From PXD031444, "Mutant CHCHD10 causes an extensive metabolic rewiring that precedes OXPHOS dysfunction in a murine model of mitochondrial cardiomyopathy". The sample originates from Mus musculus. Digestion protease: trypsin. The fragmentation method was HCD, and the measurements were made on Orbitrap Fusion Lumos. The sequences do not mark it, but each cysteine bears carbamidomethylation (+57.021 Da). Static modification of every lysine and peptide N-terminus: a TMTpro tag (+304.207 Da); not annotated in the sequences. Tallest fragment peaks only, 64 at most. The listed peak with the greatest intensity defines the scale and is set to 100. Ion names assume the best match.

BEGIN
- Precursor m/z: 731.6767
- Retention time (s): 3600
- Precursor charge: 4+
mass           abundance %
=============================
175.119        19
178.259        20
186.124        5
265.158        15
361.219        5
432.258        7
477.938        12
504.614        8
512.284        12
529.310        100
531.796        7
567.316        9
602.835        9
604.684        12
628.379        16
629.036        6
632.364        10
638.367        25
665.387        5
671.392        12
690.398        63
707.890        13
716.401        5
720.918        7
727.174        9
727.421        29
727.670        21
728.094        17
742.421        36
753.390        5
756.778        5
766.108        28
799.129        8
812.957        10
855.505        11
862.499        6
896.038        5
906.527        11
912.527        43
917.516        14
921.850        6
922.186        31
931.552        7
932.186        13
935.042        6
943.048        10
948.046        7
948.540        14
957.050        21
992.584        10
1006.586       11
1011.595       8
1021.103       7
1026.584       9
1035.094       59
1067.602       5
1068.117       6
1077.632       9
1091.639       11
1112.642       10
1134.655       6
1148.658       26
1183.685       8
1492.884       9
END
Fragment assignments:
mz,ion
175.119,y1
361.219,y3
432.258,y4
529.310,y5
265.158,y5++
628.379,y6
742.421,y7
855.505,y8
912.527,y9
1011.595,y10
1112.642,y11
1183.685,y12
1492.884,y15
896.038,y18++
931.552,y19++
1067.602,y22++
531.796,b7++
567.316,b8++
602.835,b9++
716.401,b11++
477.938,b11+++
906.527,b15++
604.684,b15+++
957.050,b16++
638.367,b16+++
1006.586,b17++
671.392,b17+++
1035.094,b18++
690.398,b18+++
1091.639,b19++
728.094,b19+++
1148.658,b20++
766.108,b20+++
799.129,b21+++
512.284,y5-NH3
707.890,b11-NH3++
812.957,b13-NH3++
862.499,b14-NH3++
948.046,b16-H2O++
948.540,b16-NH3++
1026.584,b18-NH3++
727.174,parent-H2O++++
727.421,parent-NH3++++
727.670,parent-NH3++++ isotope
Call: RESLSGQAAARPLVATVGLNVPASVR
Conf.: 99%
Elemental formula: C120[13C]7H220N38[15N]2O38
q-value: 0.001
From protein: Cytochrome b-c1 complex subunit Rieske, mitochondrial (Uqcrfs1, Q9CR68)
Specificity: one end was not made by the enzyme
Order taken from the database: R1-L4, S5-Q7, A10-R11, P12-V14, S24-V25